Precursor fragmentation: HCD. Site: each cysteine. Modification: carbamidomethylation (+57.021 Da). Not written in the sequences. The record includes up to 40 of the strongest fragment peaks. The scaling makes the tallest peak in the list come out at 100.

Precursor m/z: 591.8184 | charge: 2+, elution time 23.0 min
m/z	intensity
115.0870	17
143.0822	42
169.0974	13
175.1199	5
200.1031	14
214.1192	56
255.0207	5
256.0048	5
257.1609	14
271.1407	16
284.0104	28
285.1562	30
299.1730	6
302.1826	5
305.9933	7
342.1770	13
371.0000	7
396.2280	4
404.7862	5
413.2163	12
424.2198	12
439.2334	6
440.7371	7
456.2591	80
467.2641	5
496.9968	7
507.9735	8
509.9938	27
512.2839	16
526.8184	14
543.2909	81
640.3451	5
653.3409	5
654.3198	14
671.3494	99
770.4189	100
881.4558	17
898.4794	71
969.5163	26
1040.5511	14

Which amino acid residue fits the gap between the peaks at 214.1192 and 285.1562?
It works out to 71.0370, which fits alanine (A) (residue mass 71.0371).

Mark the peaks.
y(1) 175.1199 | y(4) 456.2591 | y(5) 543.2909 | y(6) 671.3494 | y(7) 770.4189 | y(8) 898.4794 | y(9) 969.5163 | y(10) 1040.5511 | b(2) 143.0822 | b(3) 214.1192 | b(4) 285.1562 | b(5) 413.2163 | b(6) 512.2839 | b(7) 640.3451 | y(3)-NH3 342.1770 | y(4)-NH3 439.2334 | y(6)-H2O 653.3409 | y(6)-NH3 654.3198 | y(8)-NH3 881.4558 | y(8)-H2O 2+ 440.7371 | a(2) 115.0870 | a(4) 257.1609 | internal AQ 200.1031 | internal AAQ 271.1407 | internal AQV 299.1730

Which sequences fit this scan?
AAAAQVQSPPSR (99%)